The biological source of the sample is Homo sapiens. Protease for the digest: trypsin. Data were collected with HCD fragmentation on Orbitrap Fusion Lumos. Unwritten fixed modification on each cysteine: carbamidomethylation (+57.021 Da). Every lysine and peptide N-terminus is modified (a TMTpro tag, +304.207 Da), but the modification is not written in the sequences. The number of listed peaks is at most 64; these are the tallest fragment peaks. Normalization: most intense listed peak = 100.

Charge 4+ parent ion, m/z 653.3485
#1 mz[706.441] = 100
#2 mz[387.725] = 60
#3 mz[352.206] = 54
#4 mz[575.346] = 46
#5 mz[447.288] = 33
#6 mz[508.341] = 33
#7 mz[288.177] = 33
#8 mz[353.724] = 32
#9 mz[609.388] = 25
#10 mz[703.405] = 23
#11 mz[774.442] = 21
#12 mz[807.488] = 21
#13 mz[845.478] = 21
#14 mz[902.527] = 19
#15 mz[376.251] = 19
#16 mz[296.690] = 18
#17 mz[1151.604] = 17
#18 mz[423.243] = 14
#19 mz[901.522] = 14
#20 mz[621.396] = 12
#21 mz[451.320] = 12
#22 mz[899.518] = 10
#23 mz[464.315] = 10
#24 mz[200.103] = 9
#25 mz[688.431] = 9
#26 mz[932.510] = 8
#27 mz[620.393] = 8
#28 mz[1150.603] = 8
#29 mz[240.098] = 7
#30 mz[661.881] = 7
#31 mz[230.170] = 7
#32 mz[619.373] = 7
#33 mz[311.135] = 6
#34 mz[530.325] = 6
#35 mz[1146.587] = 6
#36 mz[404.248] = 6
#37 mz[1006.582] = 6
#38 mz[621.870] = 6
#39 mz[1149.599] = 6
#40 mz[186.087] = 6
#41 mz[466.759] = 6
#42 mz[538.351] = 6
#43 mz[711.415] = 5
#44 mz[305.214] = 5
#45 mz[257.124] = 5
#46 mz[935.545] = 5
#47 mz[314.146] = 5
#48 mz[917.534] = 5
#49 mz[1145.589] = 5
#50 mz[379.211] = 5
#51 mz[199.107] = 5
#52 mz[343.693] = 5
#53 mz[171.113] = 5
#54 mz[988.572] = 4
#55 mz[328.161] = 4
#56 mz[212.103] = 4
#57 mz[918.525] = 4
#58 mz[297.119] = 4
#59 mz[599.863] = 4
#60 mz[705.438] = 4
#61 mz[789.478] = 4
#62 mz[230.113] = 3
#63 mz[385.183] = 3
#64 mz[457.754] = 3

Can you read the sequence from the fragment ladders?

Precursor record: m/z 653.3485 | charge 4+ | neutral mass 2609.365 Da.

The y ladder begins at 19.018 (water plus a proton) and is read from the C-terminus:
y1 451.320: +432.302 = K(+304.21)
y2 508.341: +57.021 = G
y3 609.388: +101.047 = T
y4 706.441: +97.053 = P
y5 807.488: +101.047 = T
y6 935.545: +128.057 = Q
y7 1006.582: +71.037 = A
MH+ exceeds the last y ion by 1603.79, corresponding to unidentified residues

b series, read from the N-terminus, beginning at a proton (1.007):
b1 376.251: +375.244 = A with the terminal +304.21
b2 447.288: +71.037 = A
b3 575.346: +128.058 = Q
b4 703.405: +128.059 = Q
b5 774.442: +71.037 = A
b6 845.478: +71.036 = A
b7 932.510: +87.032 = S

Across the two ladders, b 932.510 to the complement of y 1006.582: 672.29 = unidentified residues

Result: AAQQAAS{672.29}AQTPTGK, incomplete where a mass is shown.

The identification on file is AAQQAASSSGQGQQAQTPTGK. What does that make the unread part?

SSGQGQQ weighs 672.283, for the gap of 672.29.
Calculated mass 2609.365 Da; observed 2609.365 Da.

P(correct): 99%
Peak assignments: y(4) 706.441 | b(3) 575.346 | b(2) 447.288 | y(2) 508.341 | y(4)++ 353.724 | y(3) 609.388 | b(4) 703.405 | b(5) 774.442 | y(5) 807.488 | b(6) 845.478 | b(1) 376.251 | y(1) 451.320 | internal-AQ 200.103 | y(4)-H2O 688.431 | b(7) 932.510 | b(10)-H2O M+1 1146.587 | y(5)++ 404.248 | y(7) 1006.582 | internal-GQ 186.087 | whole tag 305.214 | internal-QQ 257.124 | y(6) 935.545 | internal-QGQ 314.146 | y(6)-H2O 917.534 | b(10)-H2O 1145.589 | internal-TP 199.107 | internal-TP-CO 171.113 | y(7)-H2O 988.572 | internal-AQQ 328.161 | internal-QT-H2O 212.103 | y(6)-NH3 918.525 | y(5)-H2O 789.478 | internal-QT 230.113 | internal-GQQA 385.183